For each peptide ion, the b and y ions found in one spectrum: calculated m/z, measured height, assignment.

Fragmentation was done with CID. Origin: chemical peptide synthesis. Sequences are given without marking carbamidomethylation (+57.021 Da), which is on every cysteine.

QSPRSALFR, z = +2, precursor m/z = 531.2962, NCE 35
175.119 (56) <y1>
322.187 (22) <y2>
423.751 (56) <y7^2>
435.271 (33) <y3>
444.240 (22) <b8^2>
467.267 (22) <y8^2>
506.309 (33) <y4>
593.341 (44) <y5>
740.405 (22) <b7>
887.473 (100) <b8>

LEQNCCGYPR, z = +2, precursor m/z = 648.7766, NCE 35
243.134 (13) <b2>
272.172 (100) <y2>
371.193 (10) <b3>
406.663 (2) <y6^2>
435.235 (19) <y3>
485.235 (8) <b4>
492.257 (26) <y4>
527.713 (88) <y8^2>
592.235 (11) <y9^2>
652.287 (5) <y5>
805.297 (7) <b6>
812.318 (27) <y6>
862.318 (6) <b7>
926.361 (52) <y7>
1025.381 (67) <b8>
1054.419 (40) <y8>
1122.434 (4) <b9>

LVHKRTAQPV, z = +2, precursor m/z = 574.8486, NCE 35
215.139 (36) <y2>
350.219 (10) <b3>
467.783 (38) <b8^2>
468.772 (100) <y8^2>
478.314 (15) <b4>
515.282 (3) <y5>
516.309 (10) <b9^2>
518.307 (7) <y9^2>
634.415 (4) <b5>
671.383 (14) <y6>
799.478 (19) <y7>
806.500 (10) <b7>
934.558 (78) <b8>
936.537 (7) <y8>

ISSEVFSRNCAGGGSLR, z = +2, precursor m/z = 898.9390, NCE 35
288.155 (2) <b3>
375.235 (4) <y3>
389.187 (2) <y8^2>
417.198 (5) <b4>
432.257 (4) <y4>
489.278 (7) <y5>
510.759 (2) <b9^2>
516.266 (9) <b5>
524.259 (3) <y10^2>
546.299 (14) <y6>
567.775 (5) <y11^2>
617.337 (22) <y7>
626.293 (2) <b11^2>
641.309 (8) <y12^2>
654.804 (5) <b12^2>
663.335 (4) <b6>
683.314 (4) <b13^2>
690.844 (100) <y13^2>
711.825 (2) <b14^2>
750.367 (6) <b7>
755.365 (9) <y14^2>
777.367 (22) <y8>
798.881 (17) <y15^2>
811.883 (3) <b16^2>
842.397 (12) <y16^2>
891.410 (75) <y9>
906.468 (9) <b8>
1020.511 (10) <b9>
1047.511 (2) <y10>
1134.543 (3) <y11>
1180.542 (11) <b10>
1251.579 (12) <b11>
1281.612 (3) <y12>
1308.600 (11) <b12>
1365.622 (7) <b13>
1380.680 (2) <y13>
1422.643 (4) <b14>
1509.675 (8) <b15>
1622.759 (23) <b16>

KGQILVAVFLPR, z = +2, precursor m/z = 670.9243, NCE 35
272.172 (20) <y2>
314.182 (9) <b3>
320.213 (2) <b6^2>
351.719 (2) <y6^2>
355.732 (7) <b7^2>
385.256 (19) <y3>
401.253 (9) <y7^2>
427.266 (23) <b4>
457.795 (6) <y8^2>
478.800 (8) <b9^2>
514.337 (6) <y9^2>
532.324 (60) <y4>
535.342 (26) <b10^2>
540.350 (40) <b5>
578.366 (13) <y10^2>
583.868 (11) <b11^2>
606.877 (30) <y11^2>
631.393 (53) <y5>
639.419 (76) <b6>
702.430 (100) <y6>
710.456 (17) <b7>
801.498 (90) <y7>
809.524 (18) <b8>
914.582 (92) <y8>
956.593 (16) <b9>
1027.666 (31) <y9>
1069.677 (20) <b10>
1155.725 (6) <y10>
1166.730 (7) <b11>
1212.746 (53) <y11>

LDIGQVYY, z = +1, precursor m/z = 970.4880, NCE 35
345.145 (5) <y2>
399.224 (8) <b4>
444.213 (6) <y3>
527.282 (47) <b5>
626.351 (98) <b6>
789.414 (100) <b7>

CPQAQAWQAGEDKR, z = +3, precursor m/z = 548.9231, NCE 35
175.119 (7) <y1>
209.624 (1) <y3^2>
258.091 (18) <b2>
302.656 (12) <y5^2>
303.214 (81) <y2>
338.175 (16) <y6^2>
386.149 (19) <b3>
402.204 (12) <y7^2>
418.241 (8) <y3>
457.186 (57) <b4>
495.244 (100) <y8^2>
530.762 (41) <y9^2>
585.245 (24) <b5>
594.791 (61) <y10^2>
604.305 (49) <y5>
630.310 (99) <y11^2>
656.282 (54) <b6>
675.342 (76) <y6>
694.339 (95) <y12^2>
742.866 (36) <y13^2>
803.401 (22) <y7>
842.361 (20) <b7>
970.420 (11) <b8>
989.480 (3) <y8>
1041.457 (4) <b9>
1060.517 (1) <y9>
1342.548 (2) <b12>

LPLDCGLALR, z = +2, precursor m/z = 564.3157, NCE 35
175.119 (1) <y1>
211.144 (4) <b2>
288.203 (2) <y2>
324.228 (2) <b3>
345.192 (2) <y6^2>
359.240 (5) <y3>
439.255 (7) <b4>
459.247 (3) <y8^2>
472.324 (2) <y4>
507.774 (100) <y9^2>
529.346 (7) <y5>
599.286 (1) <b5>
689.376 (14) <y6>
769.391 (2) <b7>
804.403 (19) <y7>
840.428 (2) <b8>
917.487 (20) <y8>
953.512 (2) <b9>
1014.540 (3) <y9>

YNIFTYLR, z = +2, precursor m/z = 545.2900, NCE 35
175.119 (2) <y1>
278.114 (66) <b2>
288.203 (4) <y2>
391.198 (30) <b3>
406.737 (2) <y6^2>
451.266 (15) <y3>
538.266 (3) <b4>
552.314 (36) <y4>
639.314 (4) <b5>
699.382 (100) <y5>
802.377 (1) <b6>
812.466 (63) <y6>
915.461 (2) <b7>
926.509 (4) <y7>

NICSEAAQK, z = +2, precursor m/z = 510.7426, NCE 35
228.134 (17) <b2>
275.171 (2) <y2>
346.208 (3) <y3>
388.165 (10) <b3>
397.179 (6) <y7^2>
417.246 (4) <y4>
453.721 (7) <y8^2>
475.197 (3) <b4>
546.288 (8) <y5>
604.240 (1) <b5>
633.320 (20) <y6>
675.277 (7) <b6>
746.314 (11) <b7>
793.351 (100) <y7>
874.372 (4) <b8>